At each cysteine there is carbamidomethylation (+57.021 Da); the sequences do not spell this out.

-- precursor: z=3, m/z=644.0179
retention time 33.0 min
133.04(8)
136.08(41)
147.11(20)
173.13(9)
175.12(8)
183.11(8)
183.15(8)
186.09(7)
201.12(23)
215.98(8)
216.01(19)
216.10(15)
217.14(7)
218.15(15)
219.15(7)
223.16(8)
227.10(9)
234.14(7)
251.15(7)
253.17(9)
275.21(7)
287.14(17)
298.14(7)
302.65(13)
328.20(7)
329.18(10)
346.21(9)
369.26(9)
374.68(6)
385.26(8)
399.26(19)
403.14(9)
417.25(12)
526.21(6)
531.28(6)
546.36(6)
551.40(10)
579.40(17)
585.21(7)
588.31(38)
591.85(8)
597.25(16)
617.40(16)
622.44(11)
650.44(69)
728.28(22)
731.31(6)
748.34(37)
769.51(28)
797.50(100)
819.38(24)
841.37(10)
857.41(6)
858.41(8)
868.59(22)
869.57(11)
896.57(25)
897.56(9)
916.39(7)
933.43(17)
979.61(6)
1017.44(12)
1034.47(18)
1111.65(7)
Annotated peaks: 147.11 [y1]; 218.15 [y2]; 346.21 [y3]; 417.25 [y4]; 531.28 [y5]; 588.31 [y6]; 748.34 [y7]; 374.68 [y7^2]; 819.38 [y8]; 933.43 [y9]; 1034.47 [y10]; 369.26 [b3]; 579.40 [b5]; 650.44 [b6]; 797.50 [b7]; 399.26 [b7^2]; 896.57 [b8]; 591.85 [b11^2]; 201.12 [y2-17]; 328.20 [y3-18]; 329.18 [y3-17]; 731.31 [y7-17]; 916.39 [y9-17]; 1017.44 [y10-17]; 253.17 [b2-17]; 979.61 [b9-18]; 551.40 [a5]; 622.44 [a6]; 769.51 [a7]; 186.09 [int(NA)]; 216.10 [int(TN)]; 287.14 [int(TNA)]; 403.14 [int(NACG)]; 133.04 [Imm-C(cam)]
Top candidate: LRVPIAFVTNACGNAQAK (confident)
Mods: only the fixed ones; Calculated monoisotopic mass: 1929.0255 Da; Precursor error: +3.3 ppm; Matched intensity: 66%; Backbone bonds with an ion: 14 of 17; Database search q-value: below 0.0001; Source protein: Cat eye syndrome critical region protein 5 (EmuJ_000771600, A0A068YD55); Taxon: Echinococcus multilocularis; Observed mass: 1929.032 Da
Another precursor seems to contribute: HIDCAMIYGNEKEVGAGIAASLKK [z=4] - 251.15 [b2]; 275.21 [y2]; 526.21 [b4]; 546.36 [y5]; 597.25 [b5]; 617.40 [y6]; 841.37 [b7]

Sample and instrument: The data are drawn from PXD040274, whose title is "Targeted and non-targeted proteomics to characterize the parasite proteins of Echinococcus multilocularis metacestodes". The sample derives from Echinococcus multilocularis. Recorded for this sample: material: metacestode vesicle tissue; method: nanoLC C18, Q Exactive, data-dependent label-free. Proteins were subjected to digestion with trypsin. Method used for fragmentation: HCD.